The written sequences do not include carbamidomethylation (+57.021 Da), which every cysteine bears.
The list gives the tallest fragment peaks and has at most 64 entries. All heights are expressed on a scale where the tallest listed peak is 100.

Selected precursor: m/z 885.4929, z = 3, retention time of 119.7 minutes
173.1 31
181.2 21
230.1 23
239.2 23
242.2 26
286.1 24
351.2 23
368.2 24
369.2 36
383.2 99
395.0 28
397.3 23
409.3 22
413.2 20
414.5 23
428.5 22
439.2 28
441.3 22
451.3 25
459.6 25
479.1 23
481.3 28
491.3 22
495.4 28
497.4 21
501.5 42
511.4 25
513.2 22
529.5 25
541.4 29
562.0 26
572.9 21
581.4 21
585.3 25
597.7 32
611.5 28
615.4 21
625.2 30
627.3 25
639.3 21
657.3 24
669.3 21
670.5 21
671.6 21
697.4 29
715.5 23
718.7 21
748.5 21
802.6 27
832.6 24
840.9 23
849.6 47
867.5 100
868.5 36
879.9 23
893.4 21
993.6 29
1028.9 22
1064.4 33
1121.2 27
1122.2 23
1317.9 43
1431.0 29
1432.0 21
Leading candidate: TALQNAASIGALILTTEAIVSDKPEK
Chance of being right: 90%
Modifications: none
Precursor error: +1.2 ppm
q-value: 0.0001
Neutral mass: 2653.457 Da
Residues the ladder does not order: T1-A2, L3-Q4, A7-I9, G10-I13, T15-I19, V20-D22, K23-K26
Interpreted peaks: 1317.9 -> y12, 501.5 -> y4, 1064.4 -> y21++, 173.1 -> b2, 1431.0 -> y13, 802.6 -> y7, 1121.2 -> y22++, 511.4 -> b5-NH3, 879.9 -> parent-H2O+++, 414.5 -> b4, 1028.9 -> y20++, 1432.0 -> y13 13C, 893.4 -> y17++

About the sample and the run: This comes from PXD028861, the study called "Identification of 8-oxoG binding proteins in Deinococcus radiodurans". Origin (species): Deinococcus radiodurans R1 = ATCC 13939 = DSM 20539. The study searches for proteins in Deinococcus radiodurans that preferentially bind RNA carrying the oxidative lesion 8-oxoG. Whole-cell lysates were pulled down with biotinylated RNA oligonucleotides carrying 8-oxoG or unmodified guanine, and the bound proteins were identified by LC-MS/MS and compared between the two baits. Sample conditions: strain: R1 (ATCC 13939); material: whole-cell lysate; genotype: wild type; treatment: 8-oxoG-modified RNA bait; medium: TGY; time: harvested at OD600 0.8; extract: RNA affinity pull-down eluate. Proteolytic enzyme: trypsin. Fragmentation method: HCD. Fragment masses are of low resolution, good to about 0.5 m/z.